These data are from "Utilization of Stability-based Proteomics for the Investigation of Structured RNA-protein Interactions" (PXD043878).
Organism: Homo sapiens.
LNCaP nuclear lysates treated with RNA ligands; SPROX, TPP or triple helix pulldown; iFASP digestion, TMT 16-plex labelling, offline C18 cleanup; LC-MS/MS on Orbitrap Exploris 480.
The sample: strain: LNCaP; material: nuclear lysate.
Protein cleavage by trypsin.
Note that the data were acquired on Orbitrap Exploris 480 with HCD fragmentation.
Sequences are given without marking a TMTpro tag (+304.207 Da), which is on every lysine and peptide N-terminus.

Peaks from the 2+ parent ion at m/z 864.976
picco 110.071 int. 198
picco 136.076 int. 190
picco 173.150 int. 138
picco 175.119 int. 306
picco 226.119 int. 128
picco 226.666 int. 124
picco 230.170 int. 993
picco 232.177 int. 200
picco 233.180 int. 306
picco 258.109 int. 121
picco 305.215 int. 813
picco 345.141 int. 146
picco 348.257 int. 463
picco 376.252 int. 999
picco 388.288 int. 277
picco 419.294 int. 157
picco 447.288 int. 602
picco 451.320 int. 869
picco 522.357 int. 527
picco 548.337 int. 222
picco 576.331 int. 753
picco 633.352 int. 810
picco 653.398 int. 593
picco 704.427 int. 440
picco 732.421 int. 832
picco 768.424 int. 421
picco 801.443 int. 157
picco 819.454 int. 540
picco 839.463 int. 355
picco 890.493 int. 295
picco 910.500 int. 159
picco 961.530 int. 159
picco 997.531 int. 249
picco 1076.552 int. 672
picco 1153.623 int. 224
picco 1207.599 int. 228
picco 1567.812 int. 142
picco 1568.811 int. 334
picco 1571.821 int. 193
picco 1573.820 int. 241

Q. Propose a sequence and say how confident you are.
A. AAEGVSAADMAK, probability 0.99

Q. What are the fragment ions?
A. 258.109 internal-AEG | 305.215 intact tag | 345.141 internal-SAAD | 348.257 a1 | 376.252 b1 | 419.294 a2 | 447.288 b2 | 451.320 y1 | 522.357 y2 | 548.337 a3 | 576.331 b3 | 633.352 b4 | 653.398 y3 | 704.427 a5 | 732.421 b5 | 768.424 y4 | 801.443 b6-H2O | 819.454 b6 | 839.463 y5 | 890.493 b7 | 910.500 y6 | 961.530 b8 | 997.531 y7 | 1076.552 b9 | 1153.623 y9 | 1207.599 b10

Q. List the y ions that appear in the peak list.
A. y1, y2, y3, y4, y5, y6, y7 and y9.